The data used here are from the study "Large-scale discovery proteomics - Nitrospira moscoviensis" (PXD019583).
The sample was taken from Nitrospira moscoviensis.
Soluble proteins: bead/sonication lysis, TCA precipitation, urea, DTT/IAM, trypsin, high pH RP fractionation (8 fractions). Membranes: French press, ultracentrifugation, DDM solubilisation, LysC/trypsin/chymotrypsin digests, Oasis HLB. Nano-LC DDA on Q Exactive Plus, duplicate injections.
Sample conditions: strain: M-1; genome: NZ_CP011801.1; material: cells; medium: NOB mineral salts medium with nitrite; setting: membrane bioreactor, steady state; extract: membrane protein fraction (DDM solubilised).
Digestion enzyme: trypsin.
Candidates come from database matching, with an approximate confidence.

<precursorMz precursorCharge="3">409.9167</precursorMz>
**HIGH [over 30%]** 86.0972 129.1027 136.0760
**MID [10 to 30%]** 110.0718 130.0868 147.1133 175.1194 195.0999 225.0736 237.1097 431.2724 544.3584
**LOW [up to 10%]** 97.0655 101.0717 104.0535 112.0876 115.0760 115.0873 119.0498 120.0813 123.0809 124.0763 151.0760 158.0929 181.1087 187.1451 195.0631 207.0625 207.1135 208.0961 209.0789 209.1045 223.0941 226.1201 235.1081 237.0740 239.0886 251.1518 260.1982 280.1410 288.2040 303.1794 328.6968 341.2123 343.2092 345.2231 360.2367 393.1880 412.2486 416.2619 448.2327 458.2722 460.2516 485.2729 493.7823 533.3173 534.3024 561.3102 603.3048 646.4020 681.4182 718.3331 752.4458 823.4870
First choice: LKYAAHLAGRK
Confidence: confident
Other contenders: n/a
Molecular formula: C56H94N18O13; Precursor error: +2.8 ppm; Intensity explained: 56%; Bonds covered: 7 of 10; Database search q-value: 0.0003; Source protein: Uncharacterized protein (NITMOv2_1002, A0A0K2G9A6); Protein's organism: Nitrospira moscoviensis; Observed mass: 1226.728 Da
Fragment assignments: y1-H2O (129.1027); L/I immonium (86.0972); Y immonium (136.0760); H immonium (110.0718); y4 (431.2724); y5 (544.3584); y1 (147.1133); y1-NH3 (130.0868); y3-NH3 (343.2092); y9++ (493.7823); y6++ (341.2123); y6 (681.4182); y8++ (412.2486); internal AAH (280.1410); R-NH3 immonium (112.0876); y8 (823.4870); y9-NH3++ (485.2729); y3 (360.2367)